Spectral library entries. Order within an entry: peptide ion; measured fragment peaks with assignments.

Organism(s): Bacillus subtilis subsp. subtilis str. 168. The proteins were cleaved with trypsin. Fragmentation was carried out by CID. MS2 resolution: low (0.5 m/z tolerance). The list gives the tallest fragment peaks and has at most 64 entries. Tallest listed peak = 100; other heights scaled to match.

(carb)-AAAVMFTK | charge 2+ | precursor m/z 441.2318
147.0/7 y1
186.1/27 b2
231.2/6 y2-NH3
248.1/7 y2
257.1/32 b3
305.0/7
313.3/6 y5(2+)
323.2/5
328.9/6
338.6/11
343.2/13
354.8/6
356.2/46 b4
361.3/12
364.9/5
369.8/17
373.5/6
374.7/6
381.1/12
382.2/7
384.3/6 y7(2+)
395.3/17 y3
397.1/7
398.3/31
404.2/9
405.1/8
406.0/15
410.6/17
411.8/8
413.2/14
418.4/6
419.6/93
420.3/23
421.2/17
423.2/80
424.3/18
427.2/11
428.9/6
430.1/21
431.6/27
432.4/100 p-H2O(2+)
433.3/19
434.8/13
475.7/7
487.3/10 b5
508.3/6 y4-H2O
518.6/5
526.2/65 y4
535.8/12
538.4/5
544.4/6
554.6/7
576.3/8
591.1/6
596.7/6
624.5/6
625.5/63 y5
634.3/8 b6
675.5/6
696.4/27 y6
733.2/5
735.4/11 b7
767.4/21 y7
768.1/6
Confidence: 90%